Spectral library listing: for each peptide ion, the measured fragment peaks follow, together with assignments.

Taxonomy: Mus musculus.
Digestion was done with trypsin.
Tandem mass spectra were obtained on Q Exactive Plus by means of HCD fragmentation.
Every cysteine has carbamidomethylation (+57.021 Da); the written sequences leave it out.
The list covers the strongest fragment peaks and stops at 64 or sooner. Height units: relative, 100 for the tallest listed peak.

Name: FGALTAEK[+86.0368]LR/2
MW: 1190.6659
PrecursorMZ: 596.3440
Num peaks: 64
104.053 6
110.071 17
120.081 51 imm(F)
129.103 36
130.086 5
136.076 32
147.113 15
149.812 17
149.826 7
152.107 11
157.097 6
157.133 8 internal AL-CO
161.092 9
170.118 59
173.472 5
175.119 20 y1
177.103 17 a2
185.129 4 internal AL
185.166 13
187.145 21 internal LT-CO
197.129 4 internal LT-H2O
205.098 68 b2
207.112 6
215.139 6 internal LT
226.119 7
231.113 8
242.150 6 internal GAL
244.167 19
249.160 4
260.140 4
270.183 6
276.135 54 b3
284.161 5
286.176 7 internal ALT
288.203 5 y2
300.060 4
330.166 5
358.166 4
361.229 6
375.208 4
449.774 5 y7-H2O++
456.296 6
458.298 10
485.304 5
502.338 14 y3
511.292 4
563.300 6
582.297 4
600.319 11
602.314 4
603.349 7
631.379 18 y4
702.417 55 y5
785.453 5 y6-H2O
803.466 100 y6
817.491 6
898.534 6 y7-H2O
914.446 5
916.553 30 y7
956.506 12
987.587 13 y8
1026.597 5 y9-H2O
1044.611 27 y9
1087.507 5
Confidence: 0.90

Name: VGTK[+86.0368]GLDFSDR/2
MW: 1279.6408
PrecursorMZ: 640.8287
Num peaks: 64
110.072 13
120.081 6 imm(F)
129.103 12 a2
130.087 5
136.076 9
142.123 6
147.113 6
152.107 15
157.097 9 b2
159.077 4 internal GT
167.094 3
170.118 63
173.486 7
175.119 26 y1
187.145 34
207.114 5 internal FS-CO
215.139 3
235.108 7 internal FS
240.135 4 b3-H2O
248.162 4
257.163 4
263.104 3 internal DF
272.161 4 internal K[+86.0368]G
286.140 3 internal GLD
290.146 4 y2
298.178 3 internal TK[+86.0368]-H2O
308.173 3
316.187 3 internal TK[+86.0368]
319.199 5
355.199 10 internal GTK[+86.0368]-H2O
373.209 4 internal GTK[+86.0368]
377.181 5 y3
434.229 3
435.236 7
440.194 5
468.185 6
503.258 4 y8-H2O++
512.261 7 y8++
524.247 32 y4
538.294 3
541.240 4
563.270 4
569.234 6
573.788 3
581.276 4
582.292 6 y10-H2O++
582.794 6 y10-H2O++ isotope
682.320 5
698.468 3
749.375 4
752.358 19 y6
777.403 5
795.407 6
809.381 100 y7
833.384 5
841.411 4
848.440 7
905.480 3
1011.508 5
1023.516 21 y8
1124.581 13
1163.582 5 y10-H2O
1181.575 12 y10
1237.679 4
Confidence: 0.90

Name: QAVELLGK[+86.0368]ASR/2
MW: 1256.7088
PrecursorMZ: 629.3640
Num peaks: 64
101.071 2 a1
102.055 8 imm(E)
110.071 2
120.081 5
129.102 3
136.076 5
147.112 2
152.107 3
170.118 17
171.112 1 internal AV
173.473 6
173.492 2
175.119 9 y1
183.077 3 b2-NH3
187.145 6
189.125 2
197.128 1
199.180 2
201.124 3 internal VE-CO
215.139 5 internal EL-CO
221.129 2
229.119 27 internal VE
243.134 3 internal EL
245.124 1 y2-NH3
254.150 19
262.152 10 y2
272.165 3
282.145 37 b3-NH3
300.230 2
316.161 2 y3-NH3
333.188 17 y3
342.203 5 internal VEL
343.200 2 internal GK[+86.0368]A
350.212 1 y6-H2O++
359.218 4 y6++
383.194 3
385.246 3 internal LGK[+86.0368]
401.168 1
411.124 2
411.188 49 b4-NH3
411.253 2
442.267 1
478.265 4
496.277 2
524.273 14 b5-NH3
526.313 1
529.219 1
547.321 8 y4
586.328 2 y5-H2O
597.293 1
604.228 2
604.260 2
604.343 100 y5
642.316 2
699.422 2 y6-H2O
700.410 2
717.427 71 y6
755.399 2
827.413 1
830.512 35 y7
838.435 2
941.539 4 y8-H2O
959.558 14 y8
960.549 7
Confidence: 0.90

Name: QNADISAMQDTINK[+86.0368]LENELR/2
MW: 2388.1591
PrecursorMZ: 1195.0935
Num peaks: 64
101.071 13 a1
170.118 14
173.470 13
173.489 15
175.119 47 y1
181.061 11
186.088 24 internal NA
187.072 9 internal AD
198.088 19
201.124 13 internal IS
225.098 21 b2-H2O
226.083 46 b2-NH3
243.109 39 b2
244.093 10 internal QD
252.099 19
260.107 9 internal MQ
269.125 20
288.204 41 y2
296.136 20 b3-H2O
297.120 64 b3-NH3
301.116 12 internal NAD
314.148 27 b3
327.133 9
329.182 10 internal NK[+86.0368]
349.116 21
366.141 28
384.153 11
394.135 10
395.123 11
411.163 80 b4-H2O
412.147 100 b4-NH3
417.245 12 y3
429.175 47 b4
440.215 9
479.232 10
497.236 29
514.265 19 y4-NH3
524.244 18 b5-H2O
525.234 19 b5-NH3
531.290 40 y4
593.271 8
594.255 12
611.281 14 b6-H2O
660.336 36 y5
665.293 18
682.323 11 b7-H2O
683.318 10
773.415 42 y6
941.423 9 b9-H2O
987.550 30 y7
1056.459 9 b10-H2O
1084.557 12 y8-NH3
1101.594 45 y8
1214.659 31
1315.725 96 y10
1384.776 8
1386.738 9
1413.736 16 y11-NH3
1430.758 71 y11
1432.774 14
1541.780 10 y12-NH3
1558.814 23 y12
1689.842 10 y13
1935.825 14
Confidence: 0.90

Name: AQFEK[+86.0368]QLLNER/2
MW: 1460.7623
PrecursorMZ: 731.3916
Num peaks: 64
110.071 9
120.081 33 imm(F)
129.102 6
136.075 10
147.113 4
152.107 16
155.081 6
166.050 14
170.118 41
172.108 9 a2
173.482 14
175.119 31 y1
183.077 46 b2-NH3
187.145 25
200.104 100 b2
231.113 5
232.168 5
242.150 5 internal QL
249.125 9 internal FE-CO
277.118 12 internal FE
280.223 4
283.145 5
284.139 5
304.163 13 y2
326.172 12
330.146 4 b3-NH3
343.199 16 internal K[+86.0368]Q
347.172 14 b3
359.126 8
384.152 5
386.784 5
401.181 10 y3-NH3
418.205 34 y3
454.233 9 internal EK[+86.0368]Q-H2O
456.291 6
472.239 5 internal EK[+86.0368]Q
473.243 6
491.255 12
507.845 4
531.289 45 y4
578.314 5
606.294 5
614.331 5
619.310 5 internal QFEK[+86.0368]
644.372 54 y5
686.881 6
749.281 5
754.424 8 y6-H2O
755.414 19 y6-NH3
772.435 83 y6
824.809 5
854.449 5
962.501 5
973.484 5
986.562 69 y7
993.483 5
1088.554 6
1094.420 4
1097.600 9 y8-H2O
1115.612 61 y8
1186.891 5
1187.200 5
1245.666 9
1262.678 94 y9
Confidence: 0.90